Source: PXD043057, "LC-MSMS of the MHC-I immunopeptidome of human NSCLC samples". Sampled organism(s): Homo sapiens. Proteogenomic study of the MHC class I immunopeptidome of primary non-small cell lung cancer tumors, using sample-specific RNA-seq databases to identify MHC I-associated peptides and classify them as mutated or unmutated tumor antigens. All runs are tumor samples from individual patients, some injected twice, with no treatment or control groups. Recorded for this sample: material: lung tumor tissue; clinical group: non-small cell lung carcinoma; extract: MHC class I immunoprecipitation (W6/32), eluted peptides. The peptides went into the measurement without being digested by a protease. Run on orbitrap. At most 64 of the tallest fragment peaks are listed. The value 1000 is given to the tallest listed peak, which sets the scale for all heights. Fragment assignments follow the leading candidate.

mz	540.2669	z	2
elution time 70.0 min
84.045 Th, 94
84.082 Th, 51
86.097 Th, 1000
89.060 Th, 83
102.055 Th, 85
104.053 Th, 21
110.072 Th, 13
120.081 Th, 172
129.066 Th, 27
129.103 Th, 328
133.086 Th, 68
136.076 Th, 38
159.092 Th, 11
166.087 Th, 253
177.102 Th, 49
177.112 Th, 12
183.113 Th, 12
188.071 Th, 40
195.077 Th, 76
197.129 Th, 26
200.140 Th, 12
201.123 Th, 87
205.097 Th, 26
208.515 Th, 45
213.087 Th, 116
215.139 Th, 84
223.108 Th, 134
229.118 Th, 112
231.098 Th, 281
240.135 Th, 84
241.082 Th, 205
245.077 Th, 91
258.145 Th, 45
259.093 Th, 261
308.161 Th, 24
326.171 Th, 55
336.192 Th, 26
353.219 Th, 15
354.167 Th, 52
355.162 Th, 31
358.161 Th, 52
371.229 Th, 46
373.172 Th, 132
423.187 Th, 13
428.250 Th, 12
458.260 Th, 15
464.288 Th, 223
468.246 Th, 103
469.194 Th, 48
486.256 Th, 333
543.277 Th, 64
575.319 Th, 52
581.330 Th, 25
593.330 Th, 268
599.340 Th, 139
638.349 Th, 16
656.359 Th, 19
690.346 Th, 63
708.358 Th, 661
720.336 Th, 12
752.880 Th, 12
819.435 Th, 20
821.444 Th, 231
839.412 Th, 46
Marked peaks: [(166.09, "y1"), (223.11, "y2"), (336.19, "y3"), (464.29, "y4"), (593.33, "y5"), (708.36, "y6"), (821.44, "y7"), (259.09, "b2"), (205.10, "y2-H2O"), (575.32, "y5-H2O"), (690.35, "y6-H2O"), (241.08, "b2-H2O"), (354.17, "b3-H2O"), (469.19, "b4-H2O"), (839.41, "b7-H2O"), (102.06, "a1"), (231.10, "a2"), (201.12, "internal-ID-CO"), (229.12, "internal-ID"), (240.14, "internal-EK-H2O"), (245.08, "internal-DE"), (258.15, "internal-EK"), (353.22, "internal-EKI-H2O"), (355.16, "internal-DEK-H2O"), (358.16, "internal-EID"), (371.23, "internal-EKI"), (373.17, "internal-DEK"), (428.25, "internal-EKIG"), (486.26, "internal-IDEK"), (84.05, "immonium E-H2O"), (84.08, "immonium K-NH3"), (86.10, "immonium L/I"), (120.08, "immonium F")]
Top candidate: EEIDEKIGF
Estimated confidence: 99%
Explained intensity: 77%; Bond coverage: 7 of 8; Observed mass: 1078.519 Da